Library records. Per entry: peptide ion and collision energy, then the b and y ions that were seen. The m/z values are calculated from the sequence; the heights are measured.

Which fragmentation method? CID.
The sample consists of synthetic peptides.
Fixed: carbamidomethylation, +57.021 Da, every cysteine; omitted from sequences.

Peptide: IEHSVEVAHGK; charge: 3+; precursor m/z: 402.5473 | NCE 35
- 204.134 | 3 <y2>,
- 243.134 | 16 <b2>,
- 256.153 | 16 <y5++>,
- 320.674 | 3 <y6++>,
- 341.193 | 13 <y3>,
- 348.172 | 10 <b6++>,
- 380.193 | 6 <b3>,
- 412.230 | 19 <y4>,
- 413.725 | 10 <y8++>,
- 482.254 | 100 <y9++>,
- 511.299 | 19 <y5>,
- 546.775 | 23 <y10++>,
- 566.293 | 3 <b5>,
- 640.341 | 10 <y6>,
- 695.336 | 13 <b6>

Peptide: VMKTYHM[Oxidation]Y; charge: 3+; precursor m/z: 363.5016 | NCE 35
- 182.081 | 3 <y1>,
- 231.116 | 2 <b2>,
- 329.117 | 3 <y2>,
- 380.694 | 1 <b6++>,
- 429.694 | 18 <y6++>,
- 454.212 | 6 <b7++>,
- 495.215 | 100 <y7++>,
- 730.286 | 3 <y5>

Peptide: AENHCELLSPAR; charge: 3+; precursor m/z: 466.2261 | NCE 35
- 172.108 | 3 <y3++>,
- 175.119 | 1 <y1>,
- 201.087 | 7 <b2>,
- 215.624 | 9 <y4++>,
- 246.156 | 4 <y2>,
- 272.166 | 8 <y5++>,
- 328.708 | 3 <y6++>,
- 343.209 | 48 <y3>,
- 371.135 | 8 <b6++>,
- 393.229 | 1 <y7++>,
- 427.677 | 39 <b7++>,
- 430.241 | 100 <y4>,
- 452.189 | 2 <b4>,
- 484.219 | 62 <b8++>,
- 527.735 | 38 <b9++>,
- 541.774 | 1 <y9++>,
- 543.325 | 44 <y5>,
- 598.796 | 10 <y10++>,
- 612.219 | 3 <b5>,
- 656.409 | 4 <y6>,
- 741.262 | 7 <b6>,
- 854.346 | 20 <b7>,
- 967.430 | 6 <b8>

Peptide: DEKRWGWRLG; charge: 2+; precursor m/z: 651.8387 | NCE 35
- 345.224 | 1 <y3>,
- 465.756 | 3 <y7++>,
- 479.730 | 2 <b7++>,
- 529.804 | 100 <y8++>,
- 531.304 | 5 <y4>,
- 557.781 | 9 <b8++>,
- 588.325 | 12 <y5>,
- 594.325 | 54 <y9++>,
- 614.323 | 11 <b9++>,
- 715.352 | 1 <b5>,
- 772.374 | 2 <b6>,
- 774.405 | 17 <y6>,
- 930.506 | 1 <y7>,
- 958.453 | 1 <b7>